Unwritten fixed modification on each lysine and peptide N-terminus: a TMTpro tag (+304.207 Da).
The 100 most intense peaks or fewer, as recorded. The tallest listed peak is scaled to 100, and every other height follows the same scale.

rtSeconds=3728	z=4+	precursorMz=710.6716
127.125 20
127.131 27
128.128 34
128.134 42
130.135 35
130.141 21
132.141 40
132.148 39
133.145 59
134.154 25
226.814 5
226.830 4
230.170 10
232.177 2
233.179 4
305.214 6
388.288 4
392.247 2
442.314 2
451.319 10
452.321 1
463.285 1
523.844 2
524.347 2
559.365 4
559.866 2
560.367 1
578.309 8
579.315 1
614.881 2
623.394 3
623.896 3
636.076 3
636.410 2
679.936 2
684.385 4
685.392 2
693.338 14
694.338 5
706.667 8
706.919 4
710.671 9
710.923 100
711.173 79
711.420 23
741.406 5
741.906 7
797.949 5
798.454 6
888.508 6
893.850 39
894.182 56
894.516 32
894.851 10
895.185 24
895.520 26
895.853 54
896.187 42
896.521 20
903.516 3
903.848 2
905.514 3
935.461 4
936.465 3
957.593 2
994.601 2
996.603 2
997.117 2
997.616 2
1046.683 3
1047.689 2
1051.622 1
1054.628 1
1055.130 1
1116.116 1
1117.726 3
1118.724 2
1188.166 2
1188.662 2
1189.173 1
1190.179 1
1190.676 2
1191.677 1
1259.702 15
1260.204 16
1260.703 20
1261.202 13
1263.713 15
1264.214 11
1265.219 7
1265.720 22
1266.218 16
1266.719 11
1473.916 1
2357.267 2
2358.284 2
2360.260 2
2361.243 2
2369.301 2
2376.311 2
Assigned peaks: 451.319 y1 +K, 442.314 y2++ +K, 1046.683 y3 +Y, 523.844 y3++, 1117.726 y4 +A, 559.365 y4++, 623.394 y5++ +Q, 679.936 y6++ +I, 392.247 b1 +S, 463.285 b2 +A, 578.309 b3 +D, 693.338 b4 +D, 935.461 b6 +LE, 684.385 b7++ +K, 741.406 b8++ +N, 797.949 b9++ +I, 614.881 y5-NH3++, 710.671 prec++++, 305.214 tag ion, 127.125 tag reporter, 127.131 tag reporter, 128.128 tag reporter, 128.134 tag reporter, 130.135 tag reporter, 130.141 tag reporter, 132.141 tag reporter, 132.148 tag reporter, 133.145 tag reporter, 134.154 tag reporter, 452.321 y1 isotope, 524.347 y3++ isotope, 559.866 y4++ isotope, 560.367 y4++ 2nd isotope, 579.315 b3 isotope, 623.896 y5++ isotope, 694.338 b4 isotope, 741.906 b8++ isotope, 798.454 b9++ isotope, 936.465 b6 isotope, 1047.689 y3 isotope, 1118.724 y4 isotope
Best match: SADDLEKNIQAYKK - 99%
Calculated monoisotopic mass: 2838.6597 Da | Precursor mass error: -0.9 ppm | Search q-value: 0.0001 | From protein: Putative actin-binding protein (Bd0697, Q6MPZ1) | Residues whose order the peaks leave open: L5-E6

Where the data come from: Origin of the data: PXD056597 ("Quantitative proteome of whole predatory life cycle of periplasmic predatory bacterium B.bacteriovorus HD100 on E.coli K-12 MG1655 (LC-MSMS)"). Species: Bdellovibrio bacteriovorus HD100. Proteolysis: trypsin. Analysis was carried out on Orbitrap Fusion Lumos.